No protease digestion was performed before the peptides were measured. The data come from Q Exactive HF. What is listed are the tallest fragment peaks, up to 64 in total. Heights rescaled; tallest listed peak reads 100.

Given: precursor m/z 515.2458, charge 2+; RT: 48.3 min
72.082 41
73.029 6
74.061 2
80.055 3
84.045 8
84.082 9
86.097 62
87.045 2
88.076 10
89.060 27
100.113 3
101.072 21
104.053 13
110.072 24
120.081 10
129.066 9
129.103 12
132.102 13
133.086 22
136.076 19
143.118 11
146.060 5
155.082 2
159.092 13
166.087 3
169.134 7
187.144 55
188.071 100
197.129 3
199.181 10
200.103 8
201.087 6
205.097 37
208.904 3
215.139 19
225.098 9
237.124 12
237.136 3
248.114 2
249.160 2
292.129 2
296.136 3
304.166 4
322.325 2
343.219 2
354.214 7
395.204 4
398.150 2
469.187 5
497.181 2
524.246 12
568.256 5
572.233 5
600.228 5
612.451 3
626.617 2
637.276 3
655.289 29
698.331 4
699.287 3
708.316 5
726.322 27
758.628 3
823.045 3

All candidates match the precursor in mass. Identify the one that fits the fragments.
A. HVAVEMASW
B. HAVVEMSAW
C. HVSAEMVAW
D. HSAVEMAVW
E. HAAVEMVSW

HSAVEMAVW, listed as D. Matches (b and y ions) = 3 for A, 1 for B, 5 for C, 8 for D and 2 for E.

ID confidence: high, 99%
Labelled peaks: 72.08 -> immonium V | 205.10 -> y1 | 655.29 -> b6 | 726.32 -> b7 | 110.07 -> immonium H | 159.09 -> immonium W | 104.05 -> immonium M | 524.25 -> b5 | 225.10 -> b2 | 84.05 -> immonium E-H2O | 708.32 -> b7-H2O | 304.17 -> y2 | 698.33 -> a7 | 395.20 -> b4 | 296.14 -> b3 | 637.28 -> b6-H2O